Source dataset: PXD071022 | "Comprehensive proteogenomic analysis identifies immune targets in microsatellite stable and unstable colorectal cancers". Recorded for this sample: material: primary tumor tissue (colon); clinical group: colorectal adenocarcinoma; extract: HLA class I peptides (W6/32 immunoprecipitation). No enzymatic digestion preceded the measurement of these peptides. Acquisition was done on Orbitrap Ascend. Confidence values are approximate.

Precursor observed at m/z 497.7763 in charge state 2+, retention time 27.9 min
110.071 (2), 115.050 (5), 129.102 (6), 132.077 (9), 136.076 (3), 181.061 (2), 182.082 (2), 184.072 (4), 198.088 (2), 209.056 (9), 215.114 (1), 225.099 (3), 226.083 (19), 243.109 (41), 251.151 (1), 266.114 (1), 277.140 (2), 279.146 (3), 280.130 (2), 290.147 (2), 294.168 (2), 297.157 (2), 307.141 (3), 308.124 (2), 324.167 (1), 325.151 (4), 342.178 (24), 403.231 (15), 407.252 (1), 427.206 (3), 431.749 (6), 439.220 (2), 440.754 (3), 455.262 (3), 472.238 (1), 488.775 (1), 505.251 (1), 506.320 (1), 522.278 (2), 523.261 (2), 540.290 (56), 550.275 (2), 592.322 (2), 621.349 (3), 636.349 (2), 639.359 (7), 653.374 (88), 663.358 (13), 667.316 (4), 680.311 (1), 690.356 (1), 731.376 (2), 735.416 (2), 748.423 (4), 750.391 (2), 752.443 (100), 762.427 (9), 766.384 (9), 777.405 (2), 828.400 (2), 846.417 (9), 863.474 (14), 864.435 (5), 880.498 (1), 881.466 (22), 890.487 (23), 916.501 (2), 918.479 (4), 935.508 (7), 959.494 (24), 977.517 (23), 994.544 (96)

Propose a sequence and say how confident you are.
NQVIHRDI [confident]

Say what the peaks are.
110.071: immonium H | 215.114: a2 | 225.099: b2-H2O | 226.083: b2-NH3 | 243.109: b2 | 251.151: int(IH) | 294.168: int(HR) | 324.167: b3-H2O | 325.151: b3-NH3 | 342.178: b3 | 403.231: y3 | 407.252: int(IHR) | 431.749: y7-H2O++ | 440.754: y7++ | 455.262: b4 | 488.775: precursor-H2O++ | 506.320: int(VIHR) | 522.278: y4-H2O | 523.261: y4-NH3 | 540.290: y4 | 592.322: b5 | 636.349: y5-NH3 | 653.374: y5 | 735.416: y6-NH3 | 748.423: b6 | 752.443: y6 | 846.417: b7-NH3 | 863.474: y7-NH3 | 880.498: y7 | 994.544: precursor

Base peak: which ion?
Peak m/z 752.443 -> y6: the last 6 residues (VIHRDI), charge 1+.

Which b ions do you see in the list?
b2, b3, b4, b5 and b6.

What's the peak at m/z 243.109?
m/z 243.109 is identified as b2, representing the first 2 residues (NQ), charge 1+.